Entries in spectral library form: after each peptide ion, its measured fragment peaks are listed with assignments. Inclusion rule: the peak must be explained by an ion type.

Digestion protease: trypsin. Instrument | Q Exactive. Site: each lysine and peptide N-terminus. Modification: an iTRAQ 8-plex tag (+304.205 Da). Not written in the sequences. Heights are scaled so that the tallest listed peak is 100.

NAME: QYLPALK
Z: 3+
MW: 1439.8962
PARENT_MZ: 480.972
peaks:
(101.0715, 2) (imm. Q)
(136.0758, 63) (imm. Y)
(141.1024, 18) (internal PA-CO)
(169.0972, 26) (internal PA)
(282.1822, 2) (internal LPA)
(305.2084, 12) (whole tag)
(366.7476, 9) (y4++)
(405.2733, 6) (a1)
(433.2683, 100) (b1)
(451.3149, 38) (y1)
(564.3988, 24) (y2)
(568.3359, 23) (a2)
(596.3307, 64) (b2)
(635.4362, 16) (y3)
(681.4170, 7) (a3)
(709.4148, 15) (b3)
(732.4892, 37) (y4)
(877.5056, 2) (b5)
END
Confidence in the match: 0.99

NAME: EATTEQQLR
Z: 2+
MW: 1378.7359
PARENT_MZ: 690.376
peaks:
(101.0714, 14) (imm. Q)
(102.0556, 5) (imm. E)
(112.0874, 5) (imm. R-NH3)
(158.0926, 20) (y1-NH3)
(175.1191, 100) (y1)
(271.1762, 7) (y2-NH3)
(288.2042, 5) (y2)
(305.2101, 18) (whole tag)
(399.2328, 6) (y3-NH3)
(406.2585, 7) (a1)
(434.2544, 87) (b1)
(505.2931, 26) (b2)
(544.3195, 40) (y4)
(588.3323, 5) (b3-H2O)
(606.3361, 12) (b3)
(673.3616, 15) (y5)
(681.3697, 14) (precursor-H2O++)
(774.4092, 18) (y6)
(818.4120, 5) (b5-H2O)
(836.4261, 20) (b5)
(875.4547, 23) (y7)
(946.4948, 76) (y8)
(964.4811, 14) (b6)
(1092.5382, 7) (b7)
END
Confidence in the match: 0.99